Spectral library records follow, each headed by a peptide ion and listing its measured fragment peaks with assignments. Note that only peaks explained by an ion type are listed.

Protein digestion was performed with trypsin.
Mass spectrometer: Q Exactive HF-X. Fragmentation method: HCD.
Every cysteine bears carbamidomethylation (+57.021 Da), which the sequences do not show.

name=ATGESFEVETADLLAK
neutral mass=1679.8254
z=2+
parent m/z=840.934
Product m/z INTENSITY   annotation
===================================
120.083     24          immonium F
129.105     10          y1-H2O
145.099     27          a2
147.115     20          y1
155.084     10          b2-H2O
159.079     15          internal-TG
173.095     43          b2
187.074     42          internal-GE
200.143     12          y2-H2O
207.116     14          internal-SF-CO
212.106     55          b3-H2O
218.153     36          y2
235.110     15          internal-SF
249.126     10          internal-FE-CO
256.097     11          internal-GES-H2O
274.107     26          internal-GES
277.123     12          internal-FE
288.122     26          internal-TGE
331.167     29          a4
331.237     25          y3
341.154     14          b4-H2O
359.160     29          b4
364.155     13          internal-ESF
428.188     21          b5-H2O
444.325     29          y4
446.198     13          b5
559.355     19          y5
575.256     20          b6-H2O
630.394     19          y6
704.296     15          b7-H2O
722.309     14          b7
731.439     50          y7
860.485     100         y8
959.553     97          y9
1070.584    16          y10-H2O
1088.598    83          y10
1235.667    54          y11
1322.701    61          y12
1508.760    12          y14
Match confidence: 99%

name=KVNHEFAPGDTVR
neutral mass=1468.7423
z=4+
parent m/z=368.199
Product m/z INTENSITY   annotation
===================================
102.057     14          immonium E
110.073     50          immonium H
120.083     34          immonium F
175.121     72          y1
226.121     15          internal-APG
270.111     29          internal-PGD
274.191     58          y2
313.671     12          y6-H2O(2+)
375.239     79          y3
405.205     25          b7-NH3(2+)
413.719     100         b7(2+)
472.259     23          y4-H2O
487.246     23          y9-H2O(2+)
490.270     41          y4
490.751     13          b9(2+)
529.282     34          y5-H2O
547.287     34          y5
626.334     12          y6-H2O
826.430     26          b7
Match confidence: 99%

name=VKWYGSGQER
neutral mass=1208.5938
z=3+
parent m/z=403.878
Product m/z INTENSITY   annotation
===================================
101.073     15          immonium Q
102.056     17          immonium E
136.078     91          immonium Y
159.094     70          immonium W
175.122     96          y1
228.174     20          b2
304.166     58          y2
308.150     13          y6-H2O(2+)
415.198     20          y3-NH3
432.227     38          y3
489.244     100         y4
547.266     13          y9-NH3(2+)
555.777     31          y9(2+)
576.282     65          y5
615.295     21          y6-H2O
633.304     61          y6
778.357     14          y7-H2O
796.370     45          y7
982.447     20          y8
Match confidence: 99%